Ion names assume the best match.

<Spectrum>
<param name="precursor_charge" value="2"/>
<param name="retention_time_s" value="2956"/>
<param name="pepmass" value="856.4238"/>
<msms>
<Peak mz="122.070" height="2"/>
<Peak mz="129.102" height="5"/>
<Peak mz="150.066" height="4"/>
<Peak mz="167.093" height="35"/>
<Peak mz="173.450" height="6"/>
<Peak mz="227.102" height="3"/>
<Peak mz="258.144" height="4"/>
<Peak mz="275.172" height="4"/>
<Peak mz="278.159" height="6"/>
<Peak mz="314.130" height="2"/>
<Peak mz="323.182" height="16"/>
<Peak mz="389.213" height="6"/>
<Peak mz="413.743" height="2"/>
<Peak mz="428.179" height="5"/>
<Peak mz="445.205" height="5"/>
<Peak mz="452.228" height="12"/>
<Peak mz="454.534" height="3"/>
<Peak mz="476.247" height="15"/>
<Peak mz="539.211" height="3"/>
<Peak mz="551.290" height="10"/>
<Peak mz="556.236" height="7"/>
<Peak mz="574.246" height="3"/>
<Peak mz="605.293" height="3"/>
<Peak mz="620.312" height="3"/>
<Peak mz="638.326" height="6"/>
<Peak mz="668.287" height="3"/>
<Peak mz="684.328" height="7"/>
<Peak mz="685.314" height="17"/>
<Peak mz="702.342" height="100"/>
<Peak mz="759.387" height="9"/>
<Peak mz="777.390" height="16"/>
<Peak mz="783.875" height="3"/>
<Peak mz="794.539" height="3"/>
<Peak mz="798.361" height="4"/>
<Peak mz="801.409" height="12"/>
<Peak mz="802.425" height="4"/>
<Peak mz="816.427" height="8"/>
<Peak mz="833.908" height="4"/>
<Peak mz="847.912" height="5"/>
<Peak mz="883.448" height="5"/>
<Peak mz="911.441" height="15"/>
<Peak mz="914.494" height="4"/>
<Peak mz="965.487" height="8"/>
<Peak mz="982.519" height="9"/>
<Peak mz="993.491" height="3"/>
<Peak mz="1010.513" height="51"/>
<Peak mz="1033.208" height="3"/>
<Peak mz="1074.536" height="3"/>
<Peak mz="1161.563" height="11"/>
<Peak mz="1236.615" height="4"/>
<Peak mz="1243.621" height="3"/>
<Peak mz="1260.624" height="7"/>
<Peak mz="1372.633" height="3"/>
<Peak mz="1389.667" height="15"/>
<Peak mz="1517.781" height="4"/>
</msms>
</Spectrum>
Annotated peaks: 275.172 [y_2], 389.213 [y_3], 476.247 [y_4], 605.293 [y_5], 702.342 [y_6], 801.409 [y_7], 914.494 [y_8], 1074.536 [y_9], 1161.563 [y_10], 1260.624 [y_11], 1389.667 [y_12], 1517.781 [y_13], 759.387 [y_13²⁺], 323.182 [b_2], 452.228 [b_3], 551.290 [b_4], 638.326 [b_5], 798.361 [b_6], 911.441 [b_7], 1010.513 [b_8], 1236.615 [b_10], 129.102 [y_1-H2O], 258.144 [y_2-NH3], 684.328 [y_6-H2O], 685.314 [y_6-NH3], 1243.621 [y_11-NH3], 1372.633 [y_12-NH3], 620.312 [b_5-H2O], 993.491 [b_8-NH3], 167.093 [a_1], 883.448 [a_7], 982.519 [a_8], 847.912 [p-NH3²⁺], 227.102 [internal-PE], 428.179 [internal-PESN], 556.236 [internal-PESNQ]
Proposed sequence: [Carbamidomethyl]-HKEVSC[Carbamidomethyl]LVPESNQK, 0.90
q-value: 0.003
Species: Homo sapiens
Neutral mass: 1710.833 Da
Order not fixed by the main ion series: Q13-K14

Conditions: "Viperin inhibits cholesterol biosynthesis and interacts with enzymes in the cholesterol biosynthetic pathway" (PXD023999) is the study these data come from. The sample originates from Homo sapiens. Experimental condition: strain: HEK293T; material: cells; genotype: 3x-FLAG-viperin overexpression; treatment: anti-FLAG pull-down; extract: anti-FLAG immunoprecipitation. The peptides come from proteins digested with trypsin. Fragmentation was carried out by HCD, with Orbitrap Fusion as the instrument.